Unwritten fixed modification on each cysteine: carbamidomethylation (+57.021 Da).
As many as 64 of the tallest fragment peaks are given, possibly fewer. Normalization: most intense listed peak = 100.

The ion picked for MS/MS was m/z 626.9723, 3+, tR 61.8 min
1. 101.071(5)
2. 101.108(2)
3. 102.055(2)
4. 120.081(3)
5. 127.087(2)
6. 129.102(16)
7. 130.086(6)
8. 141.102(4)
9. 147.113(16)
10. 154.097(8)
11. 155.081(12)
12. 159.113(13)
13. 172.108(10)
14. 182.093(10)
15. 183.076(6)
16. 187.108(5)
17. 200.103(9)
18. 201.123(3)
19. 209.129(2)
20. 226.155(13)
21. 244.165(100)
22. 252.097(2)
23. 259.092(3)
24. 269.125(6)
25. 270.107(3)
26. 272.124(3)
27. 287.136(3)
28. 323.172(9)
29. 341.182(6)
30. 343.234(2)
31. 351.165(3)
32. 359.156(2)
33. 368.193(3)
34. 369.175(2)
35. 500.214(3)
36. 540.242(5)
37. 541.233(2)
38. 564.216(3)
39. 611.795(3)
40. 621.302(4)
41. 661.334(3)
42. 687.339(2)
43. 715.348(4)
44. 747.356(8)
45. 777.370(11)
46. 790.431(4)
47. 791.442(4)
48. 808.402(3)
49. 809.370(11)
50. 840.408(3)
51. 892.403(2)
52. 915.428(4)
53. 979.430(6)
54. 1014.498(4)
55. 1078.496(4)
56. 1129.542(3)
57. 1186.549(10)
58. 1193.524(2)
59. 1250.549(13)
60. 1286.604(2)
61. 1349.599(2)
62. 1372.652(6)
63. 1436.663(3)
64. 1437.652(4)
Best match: QASVGDVSTARPGM(ox)FDPK (confidence 0.98)
Chemical formula: C79H127N23O28S
Precursor error: +0.5 ppm
Share of listed intensity explained: 71%
Organism: Chlorella vulgaris
Observed mass: 1877.895 Da
Residues whose order the peaks leave open: Q1-A2, S8-M14, F15-D16
Marked peaks:
101.07	a1
101.11	immonium K
120.08	immonium F
127.09	internal-PG-CO
129.10	y1-H2O
130.09	y1-NH3
147.11	y1
155.08	internal-PG
159.11	internal-SV-CO
172.11	a2
182.09	b2-H2O
183.08	b2-NH3
187.11	internal-SV
200.10	b2
226.16	y2-H2O
244.17	y2
269.13	b3-H2O
270.11	b3-NH3
272.12	internal-VGD
287.14	b3
341.18	y3-H2O
359.16	internal-SVGD
368.19	b4-H2O
369.18	b4-NH3
540.24	b6-H2O
541.23	b6-NH3
564.22	internal-PGM(ox)FD
611.80	y11^2+
621.30	p-NH3^3+
661.33	y12^2+
687.34	b14^2+
747.36	y14^2+
808.40	y16-CH4SO^2+
809.37	b16-H2O^2+
840.41	y16^2+
1436.66	y13

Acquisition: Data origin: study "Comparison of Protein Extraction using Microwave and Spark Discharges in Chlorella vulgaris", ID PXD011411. The specimen is from Chlorella vulgaris. Recorded for this sample: material: whole cells; treatment: spark discharge; extract: pellet; time: directly processed. Proteolysis: trypsin. Setup: Q Exactive, HCD.